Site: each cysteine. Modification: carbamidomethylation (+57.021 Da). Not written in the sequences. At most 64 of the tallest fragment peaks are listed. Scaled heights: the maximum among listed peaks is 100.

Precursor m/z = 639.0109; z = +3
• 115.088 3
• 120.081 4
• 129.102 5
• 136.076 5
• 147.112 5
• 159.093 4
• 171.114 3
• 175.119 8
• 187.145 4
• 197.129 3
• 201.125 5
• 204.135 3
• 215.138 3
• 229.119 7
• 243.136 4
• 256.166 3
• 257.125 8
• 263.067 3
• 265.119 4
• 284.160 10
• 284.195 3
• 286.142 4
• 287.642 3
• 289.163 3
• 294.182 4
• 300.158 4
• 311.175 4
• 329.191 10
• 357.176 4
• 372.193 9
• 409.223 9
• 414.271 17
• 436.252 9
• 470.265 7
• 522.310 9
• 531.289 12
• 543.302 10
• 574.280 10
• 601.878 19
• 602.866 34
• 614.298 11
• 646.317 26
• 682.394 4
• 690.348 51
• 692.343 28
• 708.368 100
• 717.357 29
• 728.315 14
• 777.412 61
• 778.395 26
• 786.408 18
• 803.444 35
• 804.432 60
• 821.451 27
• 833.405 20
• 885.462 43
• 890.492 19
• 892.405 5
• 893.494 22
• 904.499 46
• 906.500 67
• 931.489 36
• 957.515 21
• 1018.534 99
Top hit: VLDKTGDGVVTLADLENR - high
Modified residues: none; Molecular formula: C81H139N23O30; Theoretical neutral mass: 1914.0058 Da; Mass error: +2.6 ppm; Share of listed intensity explained: 16%; Cleavages seen: 9 of 17; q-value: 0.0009; Protein match: EF-hand domain-containing protein (CHLRE_03g197500v5, A0A2K3DYQ5); Measured neutral mass: 1914.011 Da; Order not shown by the fragments: V1-G8, L15-E16
Peaks accounted for: 175.12 -> y1, 289.16 -> y2, 531.29 -> y4, 646.32 -> y5, 717.36 -> y6, 931.49 -> y8, 786.41 -> b8, 885.46 -> b9, 543.30 -> b11 2+

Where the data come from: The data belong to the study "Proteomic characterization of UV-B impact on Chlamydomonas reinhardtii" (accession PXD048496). Organism(s): Chlamydomonas reinhardtii. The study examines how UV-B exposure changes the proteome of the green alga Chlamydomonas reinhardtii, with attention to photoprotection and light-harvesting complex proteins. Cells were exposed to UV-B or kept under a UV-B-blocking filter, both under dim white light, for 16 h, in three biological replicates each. The sample: material: cells, membrane-enriched pellet; treatment: UV-B; time: 16 h; medium: High Salt Medium. Cleaved with trypsin. Acquisition instrument: Q Exactive HF.